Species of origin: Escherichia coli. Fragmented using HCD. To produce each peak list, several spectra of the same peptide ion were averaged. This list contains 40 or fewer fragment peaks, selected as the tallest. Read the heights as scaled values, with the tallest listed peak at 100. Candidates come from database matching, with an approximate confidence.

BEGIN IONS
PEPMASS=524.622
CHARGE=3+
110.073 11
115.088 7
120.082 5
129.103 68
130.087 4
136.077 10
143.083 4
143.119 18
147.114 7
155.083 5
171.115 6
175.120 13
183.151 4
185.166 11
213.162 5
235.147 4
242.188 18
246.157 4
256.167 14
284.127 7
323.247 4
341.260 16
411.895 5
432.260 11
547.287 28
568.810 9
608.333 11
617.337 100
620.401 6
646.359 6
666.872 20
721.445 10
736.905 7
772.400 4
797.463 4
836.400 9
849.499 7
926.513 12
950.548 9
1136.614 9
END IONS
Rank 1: VSNRIINEVN[+0.9840]GISR
Confidence: 90%
Competing matches: none close
Modifications: deamidation on N10
Formula: C65H114N22O23
Intensity explained: 17%
Backbone bonds with an ion: 6 of 13
From protein: GMP synthase [glutamine-hydrolyzing] (guaA, P04079)
Location: 496-509
Explained peaks:
y1	175.120
y4	432.260
y5	547.287
y6	646.359
y13++	736.905
b7	797.463
b8	926.513
b3-NH3	284.127